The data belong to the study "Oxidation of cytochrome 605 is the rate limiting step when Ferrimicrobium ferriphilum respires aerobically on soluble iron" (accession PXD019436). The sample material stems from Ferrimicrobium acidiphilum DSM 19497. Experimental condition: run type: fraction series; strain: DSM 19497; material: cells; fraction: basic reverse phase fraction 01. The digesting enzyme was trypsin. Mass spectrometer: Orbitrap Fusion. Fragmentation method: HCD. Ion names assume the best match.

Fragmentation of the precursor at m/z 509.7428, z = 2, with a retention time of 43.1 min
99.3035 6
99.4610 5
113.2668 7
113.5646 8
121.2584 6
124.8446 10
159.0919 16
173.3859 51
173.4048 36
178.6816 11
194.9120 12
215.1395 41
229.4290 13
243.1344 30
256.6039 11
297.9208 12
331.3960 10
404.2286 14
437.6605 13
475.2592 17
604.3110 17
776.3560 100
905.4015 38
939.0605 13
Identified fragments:
404.2286 → y4
475.2592 → y5
604.3110 → y6
776.3560 → y8
905.4015 → y9
243.1344 → b2
215.1395 → a2
Putative IDs:
1) LEGDEATGAR, secure
Molecular formula: C40H67N13O18; Mass error: -1.6 ppm; Matched intensity: 52%; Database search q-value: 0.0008; Organism: Ferrimicrobium acidiphilum; Precursor neutral mass: 1017.471 Da; Stretches of unproven order: G3-D4, T7-R10